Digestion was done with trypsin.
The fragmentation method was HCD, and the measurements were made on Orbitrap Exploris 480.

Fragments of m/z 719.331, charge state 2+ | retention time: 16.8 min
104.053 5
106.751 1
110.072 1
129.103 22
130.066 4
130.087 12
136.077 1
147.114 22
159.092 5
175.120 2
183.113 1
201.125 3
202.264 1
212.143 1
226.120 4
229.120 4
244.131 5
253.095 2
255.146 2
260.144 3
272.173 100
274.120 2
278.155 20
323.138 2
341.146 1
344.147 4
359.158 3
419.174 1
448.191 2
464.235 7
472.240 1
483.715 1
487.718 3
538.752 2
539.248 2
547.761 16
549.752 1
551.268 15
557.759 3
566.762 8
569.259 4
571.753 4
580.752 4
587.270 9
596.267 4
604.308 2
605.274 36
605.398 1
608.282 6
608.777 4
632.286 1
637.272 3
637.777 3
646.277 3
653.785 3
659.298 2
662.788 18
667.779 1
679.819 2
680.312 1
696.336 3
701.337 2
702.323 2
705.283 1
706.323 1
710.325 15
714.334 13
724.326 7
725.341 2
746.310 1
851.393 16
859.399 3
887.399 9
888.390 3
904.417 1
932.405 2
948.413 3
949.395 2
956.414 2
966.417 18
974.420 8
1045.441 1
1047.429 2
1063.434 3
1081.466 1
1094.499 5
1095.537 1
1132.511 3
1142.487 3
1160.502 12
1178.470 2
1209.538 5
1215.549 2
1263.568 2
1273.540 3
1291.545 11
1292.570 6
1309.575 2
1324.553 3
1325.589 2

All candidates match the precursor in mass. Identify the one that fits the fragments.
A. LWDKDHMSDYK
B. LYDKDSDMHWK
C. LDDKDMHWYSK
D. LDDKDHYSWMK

Select D (LDDKDHYSWMK). A count of matched b and y ions gives 6 for A, 5 for B, 16 for C and 25 for D.

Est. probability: 99%
Interpreted peaks: imm. M 104.053, imm. H 110.072, y(1)-H2O 129.103, y(1)-NH3 130.087, imm. Y 136.077, y(1) 147.114, imm. W 159.092, a(2) 201.125, b(2) 229.120, internal DK 244.131, internal DH 253.095, y(2)-H2O 260.144, internal SW 274.120, y(2) 278.155, b(3) 344.147, internal DDK 359.158, y(3) 464.235, b(4) 472.240, y(7)++ 483.715, b(8)++ 487.718, y(8)-H2O++ 538.752, y(8)-NH3++ 539.248, y(8)++ 547.761, y(4) 551.268, b(5)-H2O 569.259, b(9)-H2O++ 571.753, b(9)++ 580.752, b(5) 587.270, y(9)-H2O++ 596.267, y(9)++ 605.274, b(10)-H2O++ 637.272, b(10)-H2O++ iso1 637.777, b(10)++ 646.277, y(10)-H2O++ 653.785, y(10)++ 662.788, a(6) 696.336, b(6)-H2O 706.323, precursor-H2O++ 710.325, y(5) 714.334, b(6) 724.326, y(6) 851.393, a(7) 859.399, b(7) 887.399, y(7)-H2O 948.413, y(7)-NH3 949.395, b(8)-H2O 956.414, y(7) 966.417, b(8) 974.420, a(9) 1132.511, b(9)-H2O 1142.487, b(9) 1160.502, y(9) 1209.538, b(10)-H2O 1273.540, b(10) 1291.545, y(10) 1324.553